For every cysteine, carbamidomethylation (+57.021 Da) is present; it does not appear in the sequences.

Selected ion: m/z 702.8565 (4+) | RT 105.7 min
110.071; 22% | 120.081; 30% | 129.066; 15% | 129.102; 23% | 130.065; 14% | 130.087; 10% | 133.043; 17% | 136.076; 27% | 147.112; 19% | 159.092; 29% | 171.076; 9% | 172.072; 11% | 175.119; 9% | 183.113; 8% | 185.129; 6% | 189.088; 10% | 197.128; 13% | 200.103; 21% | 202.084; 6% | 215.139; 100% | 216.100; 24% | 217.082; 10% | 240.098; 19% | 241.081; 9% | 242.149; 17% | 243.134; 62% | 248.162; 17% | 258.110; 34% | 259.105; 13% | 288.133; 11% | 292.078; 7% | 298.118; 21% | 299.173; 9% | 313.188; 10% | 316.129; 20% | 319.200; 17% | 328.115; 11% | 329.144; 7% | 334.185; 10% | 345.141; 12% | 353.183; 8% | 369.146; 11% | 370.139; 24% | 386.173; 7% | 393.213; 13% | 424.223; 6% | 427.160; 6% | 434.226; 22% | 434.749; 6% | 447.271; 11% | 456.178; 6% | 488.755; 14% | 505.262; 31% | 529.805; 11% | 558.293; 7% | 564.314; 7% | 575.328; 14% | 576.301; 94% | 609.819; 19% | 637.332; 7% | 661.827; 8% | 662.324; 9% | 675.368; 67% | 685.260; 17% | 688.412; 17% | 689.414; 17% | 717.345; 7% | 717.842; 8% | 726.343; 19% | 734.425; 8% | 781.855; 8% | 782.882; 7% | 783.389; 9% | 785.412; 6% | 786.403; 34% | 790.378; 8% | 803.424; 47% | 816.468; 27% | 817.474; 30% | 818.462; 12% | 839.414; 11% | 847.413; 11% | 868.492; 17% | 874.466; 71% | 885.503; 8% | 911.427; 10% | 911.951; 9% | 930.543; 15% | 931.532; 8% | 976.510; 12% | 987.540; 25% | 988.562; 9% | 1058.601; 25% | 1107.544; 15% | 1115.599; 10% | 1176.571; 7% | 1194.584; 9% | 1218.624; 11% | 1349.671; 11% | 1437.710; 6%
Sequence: LEPVHLQLQCMSQEQLAQVAAN(deam)ATK
Match confidence: 99%
Alternative assignments: none
Elemental formula: C119H198N34O40S2; Mass error: +0.8 ppm; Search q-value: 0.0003; From protein: N-acetylmuramoyl-L-alanine amidase (PGLYRP2, Q96PD5); Residues: 346-370; Measured neutral mass: 2807.397 Da; Residues whose order the peaks leave open: L1-E2, P3-L8, S12-Q13
Identified fragments: 147.112 = y1 | 248.162 = y2 | 319.200 = y3 | 434.226 = y4 | 505.262 = y5 | 576.301 = y6 | 675.368 = y7 | 803.424 = y8 | 874.466 = y9 | 987.540 = y10 | 1115.599 = y11 | 243.134 = b2 | 930.543 = b8 | 1058.601 = b9 | 529.805 = b9^2+ | 1218.624 = b10 | 609.819 = b10^2+ | 1349.671 = b11 | 782.882 = b13^2+ | 847.413 = b14^2+ | 911.427 = b15^2+ | 129.102 = y1-H2O | 130.087 = y1-NH3 | 785.412 = y8-H2O | 786.403 = y8-NH3 | 393.213 = y8-H2O^2+ | 1176.571 = y21-H2O^2+ | 215.139 = a2 | 185.129 = int LA | 197.128 = int PV | 200.103 = int AQ | 216.100 = int SQ | 240.098 = int QE-H2O | 242.149 = int LQ | 258.110 = int QE | 292.078 = int CM | 299.173 = int AQV | 313.188 = int QLA | 329.144 = int AAN(deam)A | 334.185 = int PVH | 345.141 = int SQE | 447.271 = int PVHL | 575.328 = int PVHLQ | 688.412 = int PVHLQL | 110.071 = imm(H) | 133.043 = imm(C(cam)) | 783.389 = b13^2+ isotope

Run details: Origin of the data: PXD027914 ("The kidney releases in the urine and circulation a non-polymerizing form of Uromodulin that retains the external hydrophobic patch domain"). Sampled organism(s): Homo sapiens. Experimental condition: material: urine; method: Orbitrap Exploris 480, FAIMS 3 compensation voltages, 180 min gradient. Proteins were cut into peptides with trypsin. Fragmentation = HCD.